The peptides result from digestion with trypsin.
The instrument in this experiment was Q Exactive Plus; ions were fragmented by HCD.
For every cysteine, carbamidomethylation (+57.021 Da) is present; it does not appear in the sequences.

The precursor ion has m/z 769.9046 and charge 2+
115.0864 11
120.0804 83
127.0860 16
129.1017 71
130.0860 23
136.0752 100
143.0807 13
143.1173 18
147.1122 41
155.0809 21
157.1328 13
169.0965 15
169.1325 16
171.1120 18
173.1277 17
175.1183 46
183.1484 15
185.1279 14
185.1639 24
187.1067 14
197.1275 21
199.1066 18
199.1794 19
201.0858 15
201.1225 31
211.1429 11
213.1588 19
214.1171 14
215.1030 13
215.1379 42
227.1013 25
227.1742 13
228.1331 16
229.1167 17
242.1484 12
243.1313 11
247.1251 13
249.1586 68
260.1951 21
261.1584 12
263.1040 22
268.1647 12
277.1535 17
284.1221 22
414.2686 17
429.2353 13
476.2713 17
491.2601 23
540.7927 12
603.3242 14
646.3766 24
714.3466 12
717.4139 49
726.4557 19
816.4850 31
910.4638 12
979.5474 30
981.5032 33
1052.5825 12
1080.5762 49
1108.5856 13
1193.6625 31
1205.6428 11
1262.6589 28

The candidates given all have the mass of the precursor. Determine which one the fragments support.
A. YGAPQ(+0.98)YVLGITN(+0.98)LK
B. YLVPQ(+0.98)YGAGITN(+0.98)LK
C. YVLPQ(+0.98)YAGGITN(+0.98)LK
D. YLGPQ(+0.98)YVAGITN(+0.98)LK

YLGPQ(+0.98)YVAGITN(+0.98)LK, choice D.

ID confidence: 0.99
Peak labels: 129.1017 is y1-H2O+; 130.0860 is y1-NH3+; 136.0752 is immonium Y; 147.1122 is y1+; 228.1331 is int(VAG); 242.1484 is int(AGI); 249.1586 is a2+; 260.1951 is y2+; 268.1647 is int(LGP); 277.1535 is b2+; 284.1221 is int(GPQ(+0.98)); 476.2713 is y4+; 603.3242 is y11++; 646.3766 is y6+; 717.4139 is y7+; 816.4850 is y8+; 979.5474 is y9+; 1108.5856 is y10+; 1205.6428 is y11+; 1262.6589 is y12+